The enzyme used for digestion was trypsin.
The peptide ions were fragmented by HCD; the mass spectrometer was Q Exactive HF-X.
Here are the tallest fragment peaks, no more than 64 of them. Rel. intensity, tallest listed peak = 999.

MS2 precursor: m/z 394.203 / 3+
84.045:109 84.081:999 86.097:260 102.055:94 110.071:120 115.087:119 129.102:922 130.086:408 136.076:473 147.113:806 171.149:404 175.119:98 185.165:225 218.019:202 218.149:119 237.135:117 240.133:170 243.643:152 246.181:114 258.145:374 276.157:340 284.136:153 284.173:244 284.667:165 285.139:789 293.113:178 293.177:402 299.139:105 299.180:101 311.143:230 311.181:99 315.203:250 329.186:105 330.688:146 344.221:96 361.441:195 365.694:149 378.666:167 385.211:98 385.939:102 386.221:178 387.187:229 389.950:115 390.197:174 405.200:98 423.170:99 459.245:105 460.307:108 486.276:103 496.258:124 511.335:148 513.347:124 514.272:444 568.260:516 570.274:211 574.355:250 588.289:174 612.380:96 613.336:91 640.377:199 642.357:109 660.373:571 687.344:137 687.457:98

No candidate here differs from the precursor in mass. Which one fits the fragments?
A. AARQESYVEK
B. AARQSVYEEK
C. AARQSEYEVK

Which one? B, AARQSVYEEK. Tally of matched b and y ions: 3 for A, 7 for B and 4 for C.

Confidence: 0.99
Ions assigned:
| m/z | ion |
|---|---|
| 84.045 | imm. E-18 |
| 84.081 | imm. K-17 |
| 102.055 | imm. E |
| 115.087 | a2 |
| 129.102 | y1-18 |
| 130.086 | y1-17 |
| 136.076 | imm. Y |
| 147.113 | y1 |
| 258.145 | y2-18 |
| 276.157 | y2 |
| 299.180 | b3 |
| 387.187 | y3-18 |
| 405.200 | y3 |
| 486.276 | a5 |
| 496.258 | b5-18 |
| 514.272 | b5 |
| 568.260 | y4 |
| 613.336 | b6 |